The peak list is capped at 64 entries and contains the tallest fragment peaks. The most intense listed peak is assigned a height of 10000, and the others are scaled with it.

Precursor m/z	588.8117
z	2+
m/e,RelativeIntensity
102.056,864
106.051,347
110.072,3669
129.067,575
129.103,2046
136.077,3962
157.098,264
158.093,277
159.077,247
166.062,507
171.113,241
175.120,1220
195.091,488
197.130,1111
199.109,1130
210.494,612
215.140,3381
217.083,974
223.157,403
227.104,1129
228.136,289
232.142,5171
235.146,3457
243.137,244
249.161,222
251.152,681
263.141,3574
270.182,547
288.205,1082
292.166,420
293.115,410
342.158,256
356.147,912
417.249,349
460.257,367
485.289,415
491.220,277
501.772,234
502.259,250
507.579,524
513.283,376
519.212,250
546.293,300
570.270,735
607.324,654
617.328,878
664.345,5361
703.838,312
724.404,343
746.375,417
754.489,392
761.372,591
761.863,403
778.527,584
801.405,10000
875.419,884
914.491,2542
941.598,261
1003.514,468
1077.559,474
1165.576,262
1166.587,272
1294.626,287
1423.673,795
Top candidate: VYIHGFLDGR [very high, 99%]
Elemental formula: C55H81N15O14; Theoretical neutral mass: 1175.6087 Da; Protein match: 2,3-bisphosphoglycerate-independent phosphoglycerate mutase (gpmI, P39773); Residues: 144-153
Assignments:
mz,ion
801.41,y7
664.35,y6
232.14,y2
136.08,Y immonium
110.07,H immonium
263.14,b2
235.15,a2
914.49,y8
175.12,y1
251.15,int IH
607.32,y5
195.09,int HG
1077.56,y9
485.29,a4
223.16,int IH-CO
513.28,b4
460.26,y4
158.09,y1-NH3
342.16,int HGF

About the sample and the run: Material from Bacillus subtilis subsp. subtilis str. 168 was analysed. Experimental condition: strain: 168. Proteins were subjected to digestion with trypsin. Spectra from Q Exactive.